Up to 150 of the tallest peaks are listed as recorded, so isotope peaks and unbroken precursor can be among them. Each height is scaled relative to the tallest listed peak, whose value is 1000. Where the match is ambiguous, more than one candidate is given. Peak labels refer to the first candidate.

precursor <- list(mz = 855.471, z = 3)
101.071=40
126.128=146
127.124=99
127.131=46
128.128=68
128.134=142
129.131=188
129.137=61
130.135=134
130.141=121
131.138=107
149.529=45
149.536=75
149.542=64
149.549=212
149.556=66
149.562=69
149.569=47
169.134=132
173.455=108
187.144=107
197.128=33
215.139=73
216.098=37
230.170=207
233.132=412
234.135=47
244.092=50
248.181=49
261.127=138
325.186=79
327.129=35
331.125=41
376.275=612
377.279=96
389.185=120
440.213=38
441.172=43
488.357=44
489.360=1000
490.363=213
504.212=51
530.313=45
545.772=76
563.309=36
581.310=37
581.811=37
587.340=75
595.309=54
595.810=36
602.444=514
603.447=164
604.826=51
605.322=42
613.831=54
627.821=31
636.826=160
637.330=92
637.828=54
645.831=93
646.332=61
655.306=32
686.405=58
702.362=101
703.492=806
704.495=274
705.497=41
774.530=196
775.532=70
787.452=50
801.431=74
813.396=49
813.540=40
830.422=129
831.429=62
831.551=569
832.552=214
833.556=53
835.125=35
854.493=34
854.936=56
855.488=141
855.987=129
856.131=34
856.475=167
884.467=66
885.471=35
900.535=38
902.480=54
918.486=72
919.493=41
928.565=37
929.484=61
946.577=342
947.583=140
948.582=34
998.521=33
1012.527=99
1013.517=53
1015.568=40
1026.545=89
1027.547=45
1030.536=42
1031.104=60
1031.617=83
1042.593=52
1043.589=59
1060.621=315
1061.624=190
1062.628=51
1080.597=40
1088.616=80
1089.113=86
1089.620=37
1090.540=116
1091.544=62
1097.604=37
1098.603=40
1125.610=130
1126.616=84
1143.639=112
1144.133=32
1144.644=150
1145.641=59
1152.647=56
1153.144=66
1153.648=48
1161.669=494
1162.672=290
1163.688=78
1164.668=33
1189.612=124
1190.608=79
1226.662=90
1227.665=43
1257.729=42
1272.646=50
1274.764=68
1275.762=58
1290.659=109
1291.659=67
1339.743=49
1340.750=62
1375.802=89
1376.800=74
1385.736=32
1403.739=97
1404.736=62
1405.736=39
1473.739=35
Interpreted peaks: 376.275 (y1 +K[+229.1629]), 489.360 (y2 +L), 602.444 (y3 +I), 703.492 (y4 +T), 774.530 (y5 +A), 831.551 (y6 +G), 946.577 (y7 +D), 1060.621 (y8 +N), 1161.669 (y9 +T), 1274.764 (y10 +I), 1375.802 (y11 +T), 1031.104 (y16(2+)), 1088.616 (y17(2+) +D), 1152.647 (y18(2+) +Q), 261.127 (b2 +M[+15.9949]I), 389.185 (b3 +Q), 504.212 (b4 +D), 918.486 (b6 +GK[+229.1629]), 1090.540 (b8 +GD), 545.772 (b8(2+)), 1189.612 (b9 +V), 595.309 (b9(2+)), 1290.659 (b10 +T), 645.831 (b10(2+)), 1403.739 (b11 +I), 813.540 (y6-H2O), 928.565 (y7-H2O), 1043.589 (y8-NH3), 1144.644 (y9-NH3), 1257.729 (y10-NH3), 197.128 (b2-CH4SO), 325.186 (b3-CH4SO), 440.213 (b4-CH4SO), 854.493 (b6-CH4SO), 1026.545 (b8-CH4SO), 1125.610 (b9-CH4SO), 1226.662 (b10-CH4SO), 1272.646 (b10-H2O), 636.826 (b10-H2O(2+)), 1339.743 (b11-CH4SO), 1385.736 (b11-H2O), 233.132 (a2), 187.144 (int(TI-CO)), 215.139 (int(TI)), 216.098 (int(TN)), 244.092 (int(QD)), 331.125 (int(TND)), 530.313 (int(DGK[+229.1629])), 587.340 (int(DGK[+229.1629]G)), 101.071 (Imm-Q), 230.170 (intact tag), 126.128 (reporter ion), 127.124 (reporter ion), 127.131 (reporter ion), 128.128 (reporter ion), 128.134 (reporter ion), 129.131 (reporter ion), 129.137 (reporter ion), 130.135 (reporter ion), 130.141 (reporter ion), 131.138 (reporter ion), 234.135 (a2+i), 377.279 (y1+i), 490.363 (y2+i), 595.810 (b9(2+)+i), 603.447 (y3+i), 637.330 (b10-H2O(2+)+i), 637.828 (b10-H2O(2+)+2i), 646.332 (b10(2+)+i), 704.495 (y4+i), 705.497 (y4+2i), 775.532 (y5+i), 832.552 (y6+i), 833.556 (y6+2i), 919.493 (b6+i), 947.583 (y7+i), 948.582 (y7+2i), 1027.547 (b8-CH4SO+i), 1061.624 (y8+i), 1062.628 (y8+2i), 1089.113 (y17(2+)+i), 1089.620 (y17(2+)+2i), 1091.544 (b8+i), 1126.616 (b9-CH4SO+i), 1145.641 (y9-NH3+i), 1153.144 (y18(2+)+i), 1153.648 (y18(2+)+2i), 1162.672 (y9+i), 1190.608 (b9+i), 1227.665 (b10-CH4SO+i), 1275.762 (y10+i), 1291.659 (b10+i), 1340.750 (b11-CH4SO+i), 1376.800 (y11+i), 1404.736 (b11+i), 1405.736 (b11+2i)
Leading candidate: M[+15.9949]IQDGK[+229.1629]GDVTITNDGATILK[+229.1629]
Confidence: very high, 99%
PTMs: oxidation on M1, a TMT 6/10/11-plex tag on K6 and a TMT 6/10/11-plex tag on K20
Theoretical neutral mass: 2563.3933 Da
Intensity explained: 79%
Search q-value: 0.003
Precursor neutral mass: 2563.391 Da
Residues the ladder does not order: M1-I2, G5-K6, G7-D8

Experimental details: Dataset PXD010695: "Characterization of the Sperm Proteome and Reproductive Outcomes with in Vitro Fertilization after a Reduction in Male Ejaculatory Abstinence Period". Derived from Homo sapiens. Proteins were digested with trypsin. Spectra were recorded on Orbitrap Fusion using HCD fragmentation.